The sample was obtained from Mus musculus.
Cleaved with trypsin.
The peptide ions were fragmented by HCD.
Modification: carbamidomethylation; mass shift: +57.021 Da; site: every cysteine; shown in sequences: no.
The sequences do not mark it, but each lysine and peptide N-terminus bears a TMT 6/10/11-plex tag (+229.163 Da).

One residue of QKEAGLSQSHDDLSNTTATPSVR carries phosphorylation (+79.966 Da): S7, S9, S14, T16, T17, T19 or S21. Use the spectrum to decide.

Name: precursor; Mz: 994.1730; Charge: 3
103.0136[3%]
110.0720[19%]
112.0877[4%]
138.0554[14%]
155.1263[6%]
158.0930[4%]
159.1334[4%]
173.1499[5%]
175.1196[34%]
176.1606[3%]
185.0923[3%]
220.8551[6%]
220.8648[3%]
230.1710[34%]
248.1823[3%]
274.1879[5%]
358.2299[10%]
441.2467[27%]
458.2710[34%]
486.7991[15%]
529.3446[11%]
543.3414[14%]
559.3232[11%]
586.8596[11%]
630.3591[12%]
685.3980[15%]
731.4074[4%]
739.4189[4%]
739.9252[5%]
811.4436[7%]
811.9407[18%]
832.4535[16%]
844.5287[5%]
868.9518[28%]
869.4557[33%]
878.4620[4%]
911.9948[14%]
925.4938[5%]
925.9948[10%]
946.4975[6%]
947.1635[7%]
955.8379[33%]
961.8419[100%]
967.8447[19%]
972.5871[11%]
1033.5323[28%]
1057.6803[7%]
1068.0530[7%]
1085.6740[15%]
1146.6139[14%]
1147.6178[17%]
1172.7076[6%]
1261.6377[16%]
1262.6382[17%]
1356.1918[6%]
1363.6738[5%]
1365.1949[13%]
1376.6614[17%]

S9 carries the modification: QKEAGLSQS[+79.9663]HDDLSNTTATPSVR. A fit to b7++ at 586.8596 and b7+ at 1172.7076 is obtained with S9 and not with S7. Ion evidence (y10+ at 1033.5323, y11+ at 1146.6139 and y13+ at 1376.6614) fits S9, not S14. Agreement with y8+ at 832.4535, y10+ at 1033.5323 and y13+ at 1376.6614 is found for S9 but not for T16.

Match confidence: 0.99
Assigned peaks: H immonium = 110.0720, R-NH3 immonium = 112.0877, y1-NH3+ = 158.0930, y1+ = 175.1196, int. PS = 185.0923, cleaved tag = 230.1710, y2+ = 274.1879, b1+ = 358.2299, y4-NH3+ = 441.2467, y4+ = 458.2710, b5++ = 486.7991, b6++ = 543.3414, y5+ = 559.3232, b7++ = 586.8596, y6+ = 630.3591, b9-H3PO4++ = 685.3980, y7+ = 731.4074, b11-H3PO4++ = 811.4436, y8+ = 832.4535, b3+ = 844.5287, b12-H3PO4++ = 868.9518, b12-H3PO4++ isotope = 869.4557, b13-H3PO4++ = 925.4938, b13-H3PO4++ isotope = 925.9948, y9+ = 946.4975, b5+ = 972.5871, y10+ = 1033.5323, a6+ = 1057.6803, b6+ = 1085.6740, y11+ = 1146.6139, y11+ isotope = 1147.6178, b7+ = 1172.7076, y12+ = 1261.6377, y12+ isotope = 1262.6382, y13+ = 1376.6614